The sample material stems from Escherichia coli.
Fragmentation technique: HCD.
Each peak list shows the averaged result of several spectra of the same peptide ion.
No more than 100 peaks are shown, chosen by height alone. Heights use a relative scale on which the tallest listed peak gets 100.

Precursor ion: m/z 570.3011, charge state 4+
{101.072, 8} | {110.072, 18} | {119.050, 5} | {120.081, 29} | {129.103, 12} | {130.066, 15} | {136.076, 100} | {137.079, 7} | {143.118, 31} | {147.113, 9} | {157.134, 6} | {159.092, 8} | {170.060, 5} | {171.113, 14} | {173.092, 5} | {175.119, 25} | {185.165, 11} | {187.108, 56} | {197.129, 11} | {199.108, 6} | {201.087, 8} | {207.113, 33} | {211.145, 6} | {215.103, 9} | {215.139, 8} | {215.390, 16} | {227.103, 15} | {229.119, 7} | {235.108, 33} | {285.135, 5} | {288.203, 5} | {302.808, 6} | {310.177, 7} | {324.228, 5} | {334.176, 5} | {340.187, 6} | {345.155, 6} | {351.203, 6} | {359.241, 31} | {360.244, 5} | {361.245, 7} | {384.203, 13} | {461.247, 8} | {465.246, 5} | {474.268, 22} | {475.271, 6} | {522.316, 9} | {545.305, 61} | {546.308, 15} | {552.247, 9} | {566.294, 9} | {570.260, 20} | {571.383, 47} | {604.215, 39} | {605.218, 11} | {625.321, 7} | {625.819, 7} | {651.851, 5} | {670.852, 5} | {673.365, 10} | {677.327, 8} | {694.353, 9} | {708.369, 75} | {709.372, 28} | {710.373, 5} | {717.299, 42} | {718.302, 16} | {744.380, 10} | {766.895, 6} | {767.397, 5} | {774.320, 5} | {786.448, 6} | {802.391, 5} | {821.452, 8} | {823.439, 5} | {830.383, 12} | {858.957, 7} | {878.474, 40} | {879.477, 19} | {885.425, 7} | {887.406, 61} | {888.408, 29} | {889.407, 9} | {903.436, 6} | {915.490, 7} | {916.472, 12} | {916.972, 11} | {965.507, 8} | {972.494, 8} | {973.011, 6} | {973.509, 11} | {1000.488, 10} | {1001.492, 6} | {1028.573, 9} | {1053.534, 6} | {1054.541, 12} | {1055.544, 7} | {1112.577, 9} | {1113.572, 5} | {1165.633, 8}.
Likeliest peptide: YAVLDALTEHHLEIQGEALR
Estimated confidence: 99%
Molecular formula: C101H160N28O32; Theoretical neutral mass: 2277.1753 Da; Share of listed intensity explained: 31%; Bond coverage: 16 of 19; Source protein: 3-oxo-tetronate kinase (otnK, Q46889); Protein positions: 195-214; Species: Escherichia coli; Order taken from the database: Y1-A2, T8-E9, G16-E17
Peaks accounted for: imm(Q) (101.072) | imm(H) (110.072) | imm(Y) (136.076) | imm(Y) 13C (137.079) | y1 (175.119) | a2 (207.113) | b2 (235.108) | y2 (288.203) | b3 (334.176) | y3 (359.241) | y3 13C (360.244) | y5 (545.305) | y5 13C (546.308) | y11^2 (651.851) | y6 (673.365) | y13^2 (766.895) | y13^2 13C (767.397) | y7 (786.448) | y14^2 (823.439) | y15^2 (858.957) | y8 (915.490) | y16^2 (916.472) | y16^2 13C (916.972) | y17^2 (973.011) | y17^2 13C (973.509) | y9 (1028.573) | y10 (1165.633)